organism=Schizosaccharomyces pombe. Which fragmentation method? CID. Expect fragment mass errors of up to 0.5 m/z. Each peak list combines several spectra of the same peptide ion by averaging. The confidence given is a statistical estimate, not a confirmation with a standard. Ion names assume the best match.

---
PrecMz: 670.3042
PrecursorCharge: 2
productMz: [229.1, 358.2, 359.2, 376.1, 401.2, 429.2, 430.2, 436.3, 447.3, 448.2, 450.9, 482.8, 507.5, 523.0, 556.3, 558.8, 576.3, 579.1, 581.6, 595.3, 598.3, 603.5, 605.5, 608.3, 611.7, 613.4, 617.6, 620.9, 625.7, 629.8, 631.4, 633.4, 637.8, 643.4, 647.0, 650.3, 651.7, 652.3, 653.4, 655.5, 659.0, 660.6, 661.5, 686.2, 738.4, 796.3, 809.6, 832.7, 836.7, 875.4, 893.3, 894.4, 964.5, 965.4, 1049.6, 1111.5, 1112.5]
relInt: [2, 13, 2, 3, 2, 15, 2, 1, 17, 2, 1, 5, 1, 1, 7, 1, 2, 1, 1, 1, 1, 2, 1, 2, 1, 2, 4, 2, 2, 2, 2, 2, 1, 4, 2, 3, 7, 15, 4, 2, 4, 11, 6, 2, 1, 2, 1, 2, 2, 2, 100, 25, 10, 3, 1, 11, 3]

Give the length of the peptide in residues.
Residue count: 13.

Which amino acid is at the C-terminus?
K, that is, lysine.

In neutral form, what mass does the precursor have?
1338.594 Da. Working: subtract the proton mass 1.00728 from the m/z, then multiply by 2.

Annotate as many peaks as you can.
796.3 -> y8 | 893.3 -> y9 | 964.5 -> y10 | 482.8 -> y10++ | 1111.5 -> y11 | 556.3 -> y11++ | 376.1 -> b3 | 447.3 -> b4 | 875.4 -> y9-H2O | 358.2 -> b3-H2O | 429.2 -> b4-H2O | 359.2 -> b3-H2O 13C | 430.2 -> b4-H2O 13C | 448.2 -> b4 13C | 894.4 -> y9 13C | 965.4 -> y10 13C | 1112.5 -> y11 13C

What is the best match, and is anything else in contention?
EVFAPSSDASSDK [almost certain]

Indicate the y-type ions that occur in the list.
y8, y9, y10 and y11.

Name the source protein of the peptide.
Glycerol-3-phosphate dehydrogenase, mitochondrial (gut2, O14400), residues 540 to 552.